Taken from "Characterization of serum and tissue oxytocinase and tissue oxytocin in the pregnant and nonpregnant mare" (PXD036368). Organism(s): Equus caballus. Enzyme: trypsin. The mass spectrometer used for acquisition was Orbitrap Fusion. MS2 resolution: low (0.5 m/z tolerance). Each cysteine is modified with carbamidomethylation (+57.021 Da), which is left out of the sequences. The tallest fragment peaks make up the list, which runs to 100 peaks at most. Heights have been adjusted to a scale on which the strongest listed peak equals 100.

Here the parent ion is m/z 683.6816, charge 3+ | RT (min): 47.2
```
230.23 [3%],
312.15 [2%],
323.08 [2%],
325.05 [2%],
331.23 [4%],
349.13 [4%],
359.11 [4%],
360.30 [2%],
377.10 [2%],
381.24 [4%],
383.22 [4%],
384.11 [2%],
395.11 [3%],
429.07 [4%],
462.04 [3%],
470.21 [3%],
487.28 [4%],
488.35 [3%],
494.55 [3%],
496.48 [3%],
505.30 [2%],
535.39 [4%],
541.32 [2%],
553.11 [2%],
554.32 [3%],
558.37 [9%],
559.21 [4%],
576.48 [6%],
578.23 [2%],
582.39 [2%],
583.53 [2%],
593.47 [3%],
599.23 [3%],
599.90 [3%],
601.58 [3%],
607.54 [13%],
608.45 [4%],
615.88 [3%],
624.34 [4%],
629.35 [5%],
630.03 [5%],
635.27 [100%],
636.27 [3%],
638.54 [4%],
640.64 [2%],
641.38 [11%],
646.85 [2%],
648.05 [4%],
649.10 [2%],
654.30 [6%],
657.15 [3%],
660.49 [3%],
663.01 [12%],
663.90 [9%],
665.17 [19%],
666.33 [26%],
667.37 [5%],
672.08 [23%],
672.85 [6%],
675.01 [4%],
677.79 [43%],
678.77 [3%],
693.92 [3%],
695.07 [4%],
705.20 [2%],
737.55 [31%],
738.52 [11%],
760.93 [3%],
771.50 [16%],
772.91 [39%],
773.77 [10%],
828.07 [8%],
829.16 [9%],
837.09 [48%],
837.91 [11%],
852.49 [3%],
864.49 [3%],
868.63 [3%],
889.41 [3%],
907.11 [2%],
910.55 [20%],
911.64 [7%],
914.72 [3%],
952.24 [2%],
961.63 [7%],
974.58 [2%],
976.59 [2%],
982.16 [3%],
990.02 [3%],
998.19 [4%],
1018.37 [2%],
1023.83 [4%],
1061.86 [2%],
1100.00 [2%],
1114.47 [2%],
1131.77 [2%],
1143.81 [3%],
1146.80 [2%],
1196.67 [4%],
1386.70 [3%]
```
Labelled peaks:
  312.15 y2
  383.22 y3
  535.39 y9 2+
  772.91 y13 2+
  837.09 y14 2+
  910.55 y15 2+
  607.54 y15 3+
  641.38 y16 3+
  230.23 b3
  377.10 b4
  505.30 b5
  852.49 b8
  828.07 y14-H2O 2+
  635.27 y16-H2O 3+
  558.37 y14 3+ or b6-H2O
  737.55 y6 or y12 2+
  677.79 prec-H2O 3+
Suggested sequence: AGTFQAFEQFGQQLLAHR (99%)
PTMs: none
Error: +0.1 ppm
Share of listed intensity explained: 47%
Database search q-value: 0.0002
Protein: Spectrin alpha chain, non-erythrocytic 1 (SPTAN1, A0A3Q2LB26)
Position in protein: 1392-1409
Measured neutral mass: 2048.023 Da
Order not fixed by the main ion series: A1-G2, A6-E8, F10-L15, H17-R18